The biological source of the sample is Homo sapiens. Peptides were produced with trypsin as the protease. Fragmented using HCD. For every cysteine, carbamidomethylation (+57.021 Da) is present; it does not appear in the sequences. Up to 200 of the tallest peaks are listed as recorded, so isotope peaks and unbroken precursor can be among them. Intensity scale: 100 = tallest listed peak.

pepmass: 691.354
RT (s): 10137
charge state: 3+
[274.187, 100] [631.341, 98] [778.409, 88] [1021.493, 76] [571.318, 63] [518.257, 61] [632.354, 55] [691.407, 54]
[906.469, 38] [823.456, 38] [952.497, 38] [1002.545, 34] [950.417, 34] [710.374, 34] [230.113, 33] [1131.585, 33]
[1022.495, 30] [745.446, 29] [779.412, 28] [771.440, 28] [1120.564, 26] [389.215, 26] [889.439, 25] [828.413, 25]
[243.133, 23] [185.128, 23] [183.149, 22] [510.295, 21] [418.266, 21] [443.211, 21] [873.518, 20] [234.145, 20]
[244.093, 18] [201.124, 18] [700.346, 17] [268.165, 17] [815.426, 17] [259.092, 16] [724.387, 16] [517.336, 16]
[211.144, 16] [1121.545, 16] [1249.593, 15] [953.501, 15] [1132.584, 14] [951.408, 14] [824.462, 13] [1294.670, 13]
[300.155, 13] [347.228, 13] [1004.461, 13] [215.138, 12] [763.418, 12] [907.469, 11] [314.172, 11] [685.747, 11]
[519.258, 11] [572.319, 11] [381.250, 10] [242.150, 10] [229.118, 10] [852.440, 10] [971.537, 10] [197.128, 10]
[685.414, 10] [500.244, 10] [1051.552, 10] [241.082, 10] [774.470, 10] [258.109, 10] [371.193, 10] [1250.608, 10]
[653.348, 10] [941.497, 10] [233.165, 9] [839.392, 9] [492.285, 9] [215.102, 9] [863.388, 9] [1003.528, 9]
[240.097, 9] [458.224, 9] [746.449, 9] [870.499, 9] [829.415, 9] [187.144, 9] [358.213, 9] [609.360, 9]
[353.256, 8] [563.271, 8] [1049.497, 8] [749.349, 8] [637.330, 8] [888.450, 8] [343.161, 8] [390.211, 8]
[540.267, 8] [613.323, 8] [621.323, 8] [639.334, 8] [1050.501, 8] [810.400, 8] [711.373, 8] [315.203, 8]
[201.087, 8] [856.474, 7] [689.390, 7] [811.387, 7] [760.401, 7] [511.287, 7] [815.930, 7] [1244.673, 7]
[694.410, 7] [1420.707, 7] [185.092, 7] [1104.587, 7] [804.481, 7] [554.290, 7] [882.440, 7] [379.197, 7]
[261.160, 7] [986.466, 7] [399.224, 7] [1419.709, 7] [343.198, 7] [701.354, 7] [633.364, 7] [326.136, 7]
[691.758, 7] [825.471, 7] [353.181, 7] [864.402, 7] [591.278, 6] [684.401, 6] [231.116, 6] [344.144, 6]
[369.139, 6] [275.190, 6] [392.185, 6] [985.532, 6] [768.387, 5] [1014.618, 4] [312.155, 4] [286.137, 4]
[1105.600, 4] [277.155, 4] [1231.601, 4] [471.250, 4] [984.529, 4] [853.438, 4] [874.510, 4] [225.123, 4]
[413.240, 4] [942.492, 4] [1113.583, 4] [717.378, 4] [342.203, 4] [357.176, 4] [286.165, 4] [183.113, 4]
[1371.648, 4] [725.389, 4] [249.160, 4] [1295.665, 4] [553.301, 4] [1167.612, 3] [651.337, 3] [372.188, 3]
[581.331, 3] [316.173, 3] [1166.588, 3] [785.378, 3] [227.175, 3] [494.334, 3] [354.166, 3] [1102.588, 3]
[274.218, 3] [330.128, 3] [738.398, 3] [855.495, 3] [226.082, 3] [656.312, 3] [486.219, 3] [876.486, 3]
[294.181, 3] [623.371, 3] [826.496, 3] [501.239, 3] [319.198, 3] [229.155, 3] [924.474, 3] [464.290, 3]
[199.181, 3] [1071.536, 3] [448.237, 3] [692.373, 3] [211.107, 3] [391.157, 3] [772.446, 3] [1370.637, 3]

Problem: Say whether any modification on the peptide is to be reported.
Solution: Yes. Mods: deamidation on Q3.

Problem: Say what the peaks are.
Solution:
ion	m/z
PL-CO internal	183.149
b2	185.128
AQ(deam) internal	201.087
EV-CO internal	201.124
EV-H2O internal	211.107
PL internal	211.144
VD internal	215.102
LE-CO internal	215.138
LE-H2O internal	225.123
EV internal	229.118
FL-CO internal	233.165
Q(deam)E-H2O internal	241.082
LE internal	243.133
DQ internal	244.093
Q(deam)E internal	259.092
FL internal	261.160
PLG internal	268.165
y2	274.187
y2 isotope	275.190
GLE internal	300.155
b3	314.172
y5++	316.173
EVD-H2O internal	326.136
AQ(deam)E internal	330.128
LEV internal	342.203
VDQ internal	343.161
EVD internal	344.144
y3-NH3	372.188
PLGL internal	381.250
y3	389.215
GLEV internal	399.224
LGLE internal	413.240
b4	443.211
y4-H2O	500.244
PLGLE internal	510.295
y4	518.257
y4 isotope	519.258
b5	540.267
PLGLEV internal	609.360
y5-H2O	613.323
y5	631.341
b6	653.348
b7	710.374
b7 isotope	711.373
y6-H2O	760.401
y6	778.409
y6 isotope	779.412
y14++	815.426
y14++ isotope	815.930
b8	823.456
b8 isotope	824.462
b8 2nd isotope	825.471
y7-H2O	888.450
y7-NH3	889.439
y7	906.469
y7 isotope	907.469
b9	952.497
b9 isotope	953.501
y8-NH3	1004.461
y8	1021.493
y8 isotope	1022.495
y9	1120.564
b11	1166.588
y10-H2O	1231.601
y12	1419.709
y12 isotope	1420.707

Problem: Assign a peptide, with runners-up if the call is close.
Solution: LAQ(deam)EPLGLEVDQFLEDVR
P(correct): 99%

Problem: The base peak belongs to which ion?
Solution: Identity of m/z 274.187: y2 - the last 2 residues (VR), charge 1+.

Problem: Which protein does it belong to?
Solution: Ribosome biogenesis protein NOP53 (NOP53, Q9NZM5), residues 51 to 68.